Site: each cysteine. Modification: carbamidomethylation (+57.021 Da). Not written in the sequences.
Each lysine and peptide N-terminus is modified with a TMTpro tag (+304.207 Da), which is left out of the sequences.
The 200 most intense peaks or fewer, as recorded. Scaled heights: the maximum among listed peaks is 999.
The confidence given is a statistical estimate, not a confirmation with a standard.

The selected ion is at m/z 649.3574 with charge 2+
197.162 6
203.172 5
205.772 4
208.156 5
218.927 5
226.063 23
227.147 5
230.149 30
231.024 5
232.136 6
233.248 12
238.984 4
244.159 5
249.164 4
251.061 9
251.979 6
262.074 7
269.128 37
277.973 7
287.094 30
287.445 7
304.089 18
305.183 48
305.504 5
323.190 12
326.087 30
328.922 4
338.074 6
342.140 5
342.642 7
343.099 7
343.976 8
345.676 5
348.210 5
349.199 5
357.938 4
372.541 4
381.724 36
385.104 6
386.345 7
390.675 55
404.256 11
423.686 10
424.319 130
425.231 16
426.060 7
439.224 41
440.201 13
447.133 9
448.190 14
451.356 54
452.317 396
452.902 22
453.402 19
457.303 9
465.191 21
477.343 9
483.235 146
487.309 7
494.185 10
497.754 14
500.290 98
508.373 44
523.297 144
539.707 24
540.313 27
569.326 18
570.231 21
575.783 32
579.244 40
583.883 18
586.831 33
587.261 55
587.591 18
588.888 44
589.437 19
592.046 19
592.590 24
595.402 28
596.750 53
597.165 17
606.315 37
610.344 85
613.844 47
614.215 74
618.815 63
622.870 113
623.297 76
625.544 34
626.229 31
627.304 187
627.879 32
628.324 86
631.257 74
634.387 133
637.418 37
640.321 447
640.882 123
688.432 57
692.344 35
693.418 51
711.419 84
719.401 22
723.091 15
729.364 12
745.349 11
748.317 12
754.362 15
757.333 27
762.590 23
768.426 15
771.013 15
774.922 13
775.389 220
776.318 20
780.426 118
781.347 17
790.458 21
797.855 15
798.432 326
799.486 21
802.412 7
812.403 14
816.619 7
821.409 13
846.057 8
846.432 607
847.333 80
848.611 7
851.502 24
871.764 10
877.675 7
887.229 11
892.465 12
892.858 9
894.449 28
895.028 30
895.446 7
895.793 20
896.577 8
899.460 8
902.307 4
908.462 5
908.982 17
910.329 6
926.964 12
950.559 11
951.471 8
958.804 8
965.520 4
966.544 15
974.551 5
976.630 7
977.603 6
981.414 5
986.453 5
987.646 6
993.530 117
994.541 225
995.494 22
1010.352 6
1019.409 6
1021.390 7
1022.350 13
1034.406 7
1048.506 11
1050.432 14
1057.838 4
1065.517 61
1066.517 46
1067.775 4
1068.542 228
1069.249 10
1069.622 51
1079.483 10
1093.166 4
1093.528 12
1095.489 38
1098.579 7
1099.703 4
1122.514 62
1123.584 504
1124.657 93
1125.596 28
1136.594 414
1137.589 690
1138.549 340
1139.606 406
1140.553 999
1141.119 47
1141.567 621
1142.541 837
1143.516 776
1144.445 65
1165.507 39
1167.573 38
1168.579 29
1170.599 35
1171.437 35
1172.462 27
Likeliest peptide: FASTSPVER [99%]
PTMs: only the fixed ones
Monoisotopic mass: 1296.6999 Da
Error: +0.3 ppm
Matched intensity: 18%
Backbone bonds with an ion: 7 of 8
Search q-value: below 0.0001
Source protein: Trigger factor (tig, A0ABY3WR90)
Measured neutral mass: 1296.700 Da
Residues the ladder does not order: P6-V7
Fragment annotation:
* 500.290 = y4
* 569.326 = y5-H2O
* 610.344 = b3
* 711.419 = b4
* 775.389 = y7
* 780.426 = b5-H2O
* 798.432 = b5
* 846.432 = y8
* 966.544 = a7
* 994.541 = b7
* 1123.584 = b8

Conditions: The origin of the sample is Streptomyces formicae. Sample conditions: material: whole-cell biomass; medium: SFM agar; time: 5 days growth. The protein sample was treated with trypsin for digestion. How were the spectra acquired? On Orbitrap Eclipse, using CID.